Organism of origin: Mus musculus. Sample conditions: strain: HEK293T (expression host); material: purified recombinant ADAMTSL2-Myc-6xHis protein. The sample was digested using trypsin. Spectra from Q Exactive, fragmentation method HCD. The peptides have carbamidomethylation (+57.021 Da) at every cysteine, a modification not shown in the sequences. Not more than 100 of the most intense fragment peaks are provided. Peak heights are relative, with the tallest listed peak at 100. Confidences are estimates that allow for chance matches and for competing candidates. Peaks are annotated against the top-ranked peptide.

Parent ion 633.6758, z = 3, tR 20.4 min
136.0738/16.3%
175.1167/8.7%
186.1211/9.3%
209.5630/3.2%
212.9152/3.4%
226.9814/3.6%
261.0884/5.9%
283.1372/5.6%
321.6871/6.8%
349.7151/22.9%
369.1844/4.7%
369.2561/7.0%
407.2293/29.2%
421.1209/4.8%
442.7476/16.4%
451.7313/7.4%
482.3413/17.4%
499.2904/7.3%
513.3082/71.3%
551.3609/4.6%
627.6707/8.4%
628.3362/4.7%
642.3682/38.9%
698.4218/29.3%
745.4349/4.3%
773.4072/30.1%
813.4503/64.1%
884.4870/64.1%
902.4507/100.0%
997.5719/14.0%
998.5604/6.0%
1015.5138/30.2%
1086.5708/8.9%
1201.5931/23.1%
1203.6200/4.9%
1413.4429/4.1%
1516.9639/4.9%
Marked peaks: {"y1": 175.1167, "int(GK)": 186.1211, "int(ME)": 261.0884, "b5^2+": 321.6871, "y6^2+": 349.7151, "b3": 369.2561, "y7^2+": 407.2293, "y8^2+": 442.7476, "b7^2+": 451.7313, "b4": 482.3413, "y9^2+": 499.2904, "y4": 513.3082, "precursor-18^3+": 627.6707, "b5": 642.3682, "y6": 698.4218, "b6": 773.4072, "y7": 813.4503, "y8": 884.4870, "b7": 902.4507, "y9": 997.5719, "b9": 1086.5708, "b10": 1201.5931}
Suggested sequence: RLVLCMELAN[+0.9840]GKPQIR
Confidence: secure
Formula: C81H143N25O23S2
Bonds covered: 10 of 15
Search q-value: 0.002
Protein: ADAMTS-like protein 2 (Adamtsl2, Q7TSK7)
Organism: Mus musculus
Measured neutral mass: 1898.006 Da